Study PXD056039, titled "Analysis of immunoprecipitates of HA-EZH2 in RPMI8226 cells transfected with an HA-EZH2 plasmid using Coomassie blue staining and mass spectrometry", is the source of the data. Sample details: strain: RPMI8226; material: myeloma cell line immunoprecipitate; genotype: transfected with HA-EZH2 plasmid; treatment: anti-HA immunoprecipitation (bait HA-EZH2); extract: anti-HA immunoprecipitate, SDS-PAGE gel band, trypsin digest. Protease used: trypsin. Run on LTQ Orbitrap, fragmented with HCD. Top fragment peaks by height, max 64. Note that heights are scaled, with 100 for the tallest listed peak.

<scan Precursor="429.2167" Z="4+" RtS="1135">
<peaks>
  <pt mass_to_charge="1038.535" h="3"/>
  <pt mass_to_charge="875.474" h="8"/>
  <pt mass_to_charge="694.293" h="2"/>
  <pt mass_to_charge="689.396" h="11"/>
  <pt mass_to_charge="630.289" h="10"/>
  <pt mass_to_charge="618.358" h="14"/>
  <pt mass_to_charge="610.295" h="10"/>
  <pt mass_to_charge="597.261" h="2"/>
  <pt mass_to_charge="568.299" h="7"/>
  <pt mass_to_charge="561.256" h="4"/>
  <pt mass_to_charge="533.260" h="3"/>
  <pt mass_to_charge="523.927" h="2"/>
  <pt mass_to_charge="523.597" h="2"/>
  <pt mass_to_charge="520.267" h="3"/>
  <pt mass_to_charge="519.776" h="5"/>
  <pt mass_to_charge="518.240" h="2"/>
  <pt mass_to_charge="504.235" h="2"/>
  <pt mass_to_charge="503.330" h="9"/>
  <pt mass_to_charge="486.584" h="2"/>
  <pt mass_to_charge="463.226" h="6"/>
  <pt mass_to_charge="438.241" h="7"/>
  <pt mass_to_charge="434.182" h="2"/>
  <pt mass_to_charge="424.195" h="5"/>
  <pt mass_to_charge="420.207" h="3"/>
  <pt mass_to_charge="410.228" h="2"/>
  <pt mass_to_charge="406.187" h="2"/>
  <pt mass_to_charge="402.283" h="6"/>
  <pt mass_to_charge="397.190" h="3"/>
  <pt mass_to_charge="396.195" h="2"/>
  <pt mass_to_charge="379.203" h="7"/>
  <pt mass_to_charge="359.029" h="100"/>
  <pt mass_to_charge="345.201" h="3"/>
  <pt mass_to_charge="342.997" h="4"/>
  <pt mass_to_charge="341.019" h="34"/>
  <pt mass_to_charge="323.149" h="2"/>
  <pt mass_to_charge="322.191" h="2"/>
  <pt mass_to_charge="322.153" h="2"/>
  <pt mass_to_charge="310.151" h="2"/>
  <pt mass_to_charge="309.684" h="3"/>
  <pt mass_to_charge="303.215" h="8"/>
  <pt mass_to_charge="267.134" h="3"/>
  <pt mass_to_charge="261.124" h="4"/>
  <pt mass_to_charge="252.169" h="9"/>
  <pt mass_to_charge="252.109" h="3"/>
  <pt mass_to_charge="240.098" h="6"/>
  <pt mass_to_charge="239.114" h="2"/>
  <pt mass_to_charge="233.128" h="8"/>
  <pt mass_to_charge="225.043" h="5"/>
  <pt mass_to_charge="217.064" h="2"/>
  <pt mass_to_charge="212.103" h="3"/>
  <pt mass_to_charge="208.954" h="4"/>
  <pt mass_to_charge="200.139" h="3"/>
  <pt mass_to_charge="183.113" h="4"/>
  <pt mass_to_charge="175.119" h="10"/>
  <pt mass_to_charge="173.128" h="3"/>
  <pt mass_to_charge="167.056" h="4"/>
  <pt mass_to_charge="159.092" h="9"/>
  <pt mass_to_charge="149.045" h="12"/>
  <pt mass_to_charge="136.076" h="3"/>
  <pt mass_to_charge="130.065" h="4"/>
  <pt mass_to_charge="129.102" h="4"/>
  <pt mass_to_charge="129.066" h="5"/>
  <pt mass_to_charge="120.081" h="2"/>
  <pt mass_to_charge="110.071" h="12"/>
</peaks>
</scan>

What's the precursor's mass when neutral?
(m/z − 1.00728) × 4 = 1712.838 Da.

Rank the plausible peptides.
{"QQANHPYWADTVKR": "almost certain"}

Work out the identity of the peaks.
110.07  imm H
136.08  imm Y
159.09  imm W
175.12  y1
239.11  b2-H2O
240.10  b2-NH3
252.17  y4^2+
303.22  y2
309.68  y5^2+
310.15  b3-H2O
323.15  int. ANH
345.20  y6^2+
379.20  y9^3+
402.28  y3
424.20  b4-H2O
438.24  y7^2+
486.58  y12^3+
503.33  y4
518.24  int. PYWA
519.78  y8^2+
561.26  b5-H2O
568.30  y9^2+
597.26  b10-H2O^2+
618.36  y5
689.40  y6
875.47  y7
1038.54  y8